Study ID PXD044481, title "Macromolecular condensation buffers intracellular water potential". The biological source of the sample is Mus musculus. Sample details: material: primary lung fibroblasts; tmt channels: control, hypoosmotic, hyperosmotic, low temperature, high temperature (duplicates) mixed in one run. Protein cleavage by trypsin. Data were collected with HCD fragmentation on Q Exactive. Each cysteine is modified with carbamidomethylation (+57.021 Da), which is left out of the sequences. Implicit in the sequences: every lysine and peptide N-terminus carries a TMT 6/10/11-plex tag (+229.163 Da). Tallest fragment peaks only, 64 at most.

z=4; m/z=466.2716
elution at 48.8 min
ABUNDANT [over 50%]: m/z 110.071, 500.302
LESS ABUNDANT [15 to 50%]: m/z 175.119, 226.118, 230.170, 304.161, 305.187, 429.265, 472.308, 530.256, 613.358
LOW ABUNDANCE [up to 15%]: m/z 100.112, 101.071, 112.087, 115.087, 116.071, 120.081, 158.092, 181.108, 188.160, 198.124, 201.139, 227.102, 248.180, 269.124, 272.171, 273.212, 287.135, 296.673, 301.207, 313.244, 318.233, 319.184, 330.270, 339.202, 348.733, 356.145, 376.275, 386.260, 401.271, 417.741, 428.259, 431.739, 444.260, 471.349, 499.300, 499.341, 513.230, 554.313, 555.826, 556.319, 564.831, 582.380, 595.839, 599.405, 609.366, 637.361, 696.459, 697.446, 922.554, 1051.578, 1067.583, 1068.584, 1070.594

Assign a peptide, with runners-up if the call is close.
{"AQAHPQLKPEER": "high, 99%"}

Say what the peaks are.
y1 at 175.119, y2 at 304.161, y4 at 530.256, y5^2+ at 444.260, y7^2+ at 564.831, y8^2+ at 613.358, b1 at 301.207, b2 at 429.265, b3 at 500.302, b4 at 637.361, b4^2+ at 319.184, b6^2+ at 431.739, y1-17 at 158.092, y2-17 at 287.135, y4-17 at 513.230, y7-18^2+ at 555.826, y7-17^2+ at 556.319, a1 at 273.212, a2 at 401.271, a3 at 472.308, a4 at 609.366, internal-PQ-28 at 198.124, internal-PQ at 226.118, internal-PE at 227.102, internal-PQL at 339.202, internal-PEE at 356.145, internal-LK at 471.349, internal-QLK at 599.405, internal-PQLK at 696.459, internal-LKPE at 697.446, internal-PQLKPE at 922.554, imm. Q at 101.071, imm. H at 110.071, imm. R-17 at 112.087, whole tag at 230.170

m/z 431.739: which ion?
The ion b6^2+ gives the peak at m/z 431.739; it corresponds to the first 6 residues (AQAHPQ), charge 2+.

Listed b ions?
b1, b2, b3, b4 and b6.